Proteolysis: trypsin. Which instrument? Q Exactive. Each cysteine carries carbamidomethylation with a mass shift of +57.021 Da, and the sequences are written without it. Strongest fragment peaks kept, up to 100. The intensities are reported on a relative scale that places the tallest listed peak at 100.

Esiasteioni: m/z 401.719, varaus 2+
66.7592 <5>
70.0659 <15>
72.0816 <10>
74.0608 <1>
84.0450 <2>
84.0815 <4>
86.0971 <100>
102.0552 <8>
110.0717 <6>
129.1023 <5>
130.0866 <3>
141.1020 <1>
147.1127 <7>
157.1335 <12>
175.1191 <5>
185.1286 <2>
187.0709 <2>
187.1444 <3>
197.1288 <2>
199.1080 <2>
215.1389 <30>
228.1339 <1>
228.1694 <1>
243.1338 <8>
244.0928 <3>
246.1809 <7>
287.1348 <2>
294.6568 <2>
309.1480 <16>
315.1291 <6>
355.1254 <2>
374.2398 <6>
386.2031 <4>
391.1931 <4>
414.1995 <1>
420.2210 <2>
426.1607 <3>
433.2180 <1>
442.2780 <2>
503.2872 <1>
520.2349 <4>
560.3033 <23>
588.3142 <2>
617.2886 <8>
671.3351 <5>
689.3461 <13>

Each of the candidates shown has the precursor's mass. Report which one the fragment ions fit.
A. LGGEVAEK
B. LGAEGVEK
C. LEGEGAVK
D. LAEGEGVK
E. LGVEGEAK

Answer: C, LEGEGAVK. The counts of b and y ions that match are 3 for A, 2 for B, 7 for C, 4 for D and 2 for E.

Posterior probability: 0.99
Fragment ions:
* 72.08 = V immonium
* 84.05 = E-H2O immonium
* 84.08 = K-NH3 immonium
* 86.10 = L/I immonium
* 102.06 = E immonium
* 129.10 = y1-H2O
* 130.09 = y1-NH3
* 147.11 = y1
* 187.07 = int EG
* 215.14 = a2
* 228.13 = int GAV
* 228.17 = y2-H2O
* 243.13 = b2
* 244.09 = int GEG
* 246.18 = y2
* 315.13 = int GEGA
* 374.24 = y4
* 503.29 = y5
* 560.30 = y6
* 671.34 = y7-H2O
* 689.35 = y7